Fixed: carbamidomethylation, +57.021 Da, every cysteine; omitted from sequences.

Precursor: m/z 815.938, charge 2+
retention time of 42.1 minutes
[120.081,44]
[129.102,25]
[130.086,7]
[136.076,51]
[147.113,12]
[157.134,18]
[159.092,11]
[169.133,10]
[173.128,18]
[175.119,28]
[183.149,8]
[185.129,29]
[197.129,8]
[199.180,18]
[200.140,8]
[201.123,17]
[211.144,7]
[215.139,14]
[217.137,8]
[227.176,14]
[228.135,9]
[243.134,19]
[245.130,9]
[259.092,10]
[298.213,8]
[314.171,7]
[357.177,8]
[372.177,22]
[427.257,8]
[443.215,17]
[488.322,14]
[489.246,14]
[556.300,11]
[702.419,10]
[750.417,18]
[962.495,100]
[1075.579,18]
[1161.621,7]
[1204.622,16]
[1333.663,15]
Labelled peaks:
175.12 y1 +R
488.32 y4 +VTI
750.42 y6 +FD
962.50 y8 +PD
1075.58 y9 +L
1204.62 y10 +E
1333.66 y11 +E
185.13 b2 +LA
298.21 b3 +I
427.26 b4 +E
556.30 b5 +E
157.13 a2
173.13 int(VT-CO)
183.15 int(LP-CO)
197.13 int(TI-H2O)
201.12 int(VT)
211.14 int(LP)
215.14 int(TI)
243.13 int(IE)
259.09 int(EE)
314.17 int(AIE)
372.18 int(IEE)
443.22 int(AIEE)
120.08 immonium F
Candidate: LAIEELPDFDVTIR, probability 99%
Modified residues: none
Calculated mass: 1629.8614 Da
Explained intensity: 68%
Bond coverage: 8 of 13
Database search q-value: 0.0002
Neutral mass: 1629.861 Da
Order taken from the database: L1-A2, P7-D8, F9-D10, V11-I13

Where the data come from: The protein sample was treated with trypsin for digestion. Spectra were recorded on Q Exactive HF using HCD fragmentation.